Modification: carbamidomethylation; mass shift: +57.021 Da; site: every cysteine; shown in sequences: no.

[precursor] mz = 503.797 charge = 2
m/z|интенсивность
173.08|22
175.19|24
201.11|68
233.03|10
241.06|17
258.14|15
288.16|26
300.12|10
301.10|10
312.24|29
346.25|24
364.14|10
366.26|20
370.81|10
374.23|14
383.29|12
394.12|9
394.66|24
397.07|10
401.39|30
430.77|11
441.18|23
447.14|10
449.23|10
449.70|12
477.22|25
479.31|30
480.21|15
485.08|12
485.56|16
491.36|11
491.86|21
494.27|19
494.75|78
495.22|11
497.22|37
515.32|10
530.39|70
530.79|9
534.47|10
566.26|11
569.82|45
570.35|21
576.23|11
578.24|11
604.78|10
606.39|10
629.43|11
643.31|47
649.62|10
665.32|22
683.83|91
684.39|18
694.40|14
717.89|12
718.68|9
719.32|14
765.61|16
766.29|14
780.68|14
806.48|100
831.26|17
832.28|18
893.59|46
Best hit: ISYLELLR - high
PTMs: none; Share of listed intensity explained: 42%; Backbone bonds with an ion: 7 of 7; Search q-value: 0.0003; Source protein: Glycosyl hydrolase family 13 catalytic domain-containing protein (AB1Y20_010425, A0AB34IS48); Taxon: Prymnesium parvum
Assignments: 173.08 (a2), 175.19 (y1), 201.11 (b2), 288.16 (y2), 346.25 (b3-H2O), 364.14 (b3), 383.29 (y3-H2O), 401.39 (y3), 477.22 (b4), 494.75 (p-H2O^2), 530.39 (y4), 606.39 (b5), 643.31 (y5), 719.32 (b6), 806.48 (y6), 893.59 (y7)

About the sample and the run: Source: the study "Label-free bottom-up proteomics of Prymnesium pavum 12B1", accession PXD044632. Sample: Prymnesium parvum. Sample details: strain: 12B1; material: lyophilized cell pellet; extract: tryptic peptides (urea/SDS lysate). Digestion: trypsin. Fragmentation by CID; spectra measured on Orbitrap Fusion. Fragment masses are of low resolution, good to about 0.5 m/z.